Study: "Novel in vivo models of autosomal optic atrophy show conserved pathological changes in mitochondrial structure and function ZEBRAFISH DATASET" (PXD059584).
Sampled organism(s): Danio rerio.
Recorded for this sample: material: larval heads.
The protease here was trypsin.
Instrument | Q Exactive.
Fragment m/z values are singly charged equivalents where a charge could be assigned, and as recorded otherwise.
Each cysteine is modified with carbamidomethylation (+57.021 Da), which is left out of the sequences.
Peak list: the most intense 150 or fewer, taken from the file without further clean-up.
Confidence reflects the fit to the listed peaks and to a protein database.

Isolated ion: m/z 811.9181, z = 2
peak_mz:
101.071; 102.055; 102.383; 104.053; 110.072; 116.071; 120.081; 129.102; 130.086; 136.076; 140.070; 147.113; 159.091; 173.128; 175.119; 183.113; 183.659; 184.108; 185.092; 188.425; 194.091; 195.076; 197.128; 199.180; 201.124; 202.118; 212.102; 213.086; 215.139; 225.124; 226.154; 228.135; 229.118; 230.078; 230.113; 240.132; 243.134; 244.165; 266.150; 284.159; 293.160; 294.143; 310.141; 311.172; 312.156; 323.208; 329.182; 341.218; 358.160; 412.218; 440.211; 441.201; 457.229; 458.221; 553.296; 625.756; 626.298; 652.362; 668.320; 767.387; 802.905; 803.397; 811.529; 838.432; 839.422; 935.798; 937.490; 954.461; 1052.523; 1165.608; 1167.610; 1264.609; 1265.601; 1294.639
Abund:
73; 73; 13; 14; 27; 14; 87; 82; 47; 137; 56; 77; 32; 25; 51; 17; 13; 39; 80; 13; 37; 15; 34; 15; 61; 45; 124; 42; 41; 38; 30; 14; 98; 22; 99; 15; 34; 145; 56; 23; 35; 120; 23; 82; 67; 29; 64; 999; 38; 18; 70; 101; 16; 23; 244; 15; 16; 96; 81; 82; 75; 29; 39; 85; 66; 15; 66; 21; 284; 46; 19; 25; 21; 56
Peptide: QTVELDVADVPDPPK
Conf.: 99%
Error: +1.1 ppm; Explained intensity: 79%; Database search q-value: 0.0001; From protein: Titin isoform X1 (ttn.2, A0AC58GHF7); Location: 29808-29822
Fragment matches: 101.071 -> a1; 102.055 -> imm E; 129.102 -> y1-H2O; 130.086 -> y1-NH3; 147.113 -> y1; 173.128 -> int. TV-CO; 183.113 -> int. TV-H2O; 197.128 -> int. VP; 201.124 -> int. TV; 202.118 -> a2; 212.102 -> b2-H2O; 213.086 -> b2-NH3; 215.139 -> int. EL-CO; 225.124 -> int. EL-H2O; 226.154 -> y2-H2O; 229.118 -> int. VE; 230.113 -> b2; 243.134 -> int. EL; 244.165 -> y2; 310.141 -> int. PDP; 311.172 -> b3-H2O; 312.156 -> b3-NH3; 323.208 -> y3-H2O; 329.182 -> b3; 341.218 -> y3; 358.160 -> int. ELD; 440.211 -> b4-H2O; 441.201 -> b4-NH3; 457.229 -> int. VELD; 458.221 -> b4; 553.296 -> y5; 652.362 -> y6; 668.320 -> b6-H2O; 767.387 -> y7; 802.905 -> precursor-H2O^2; 803.397 -> precursor-NH3^2; 838.432 -> y8; 839.422 -> b8-NH3; 937.490 -> y9; 1052.523 -> y10; 1165.608 -> y11; 1167.610 -> b11; 1264.609 -> b12-H2O; 1294.639 -> y12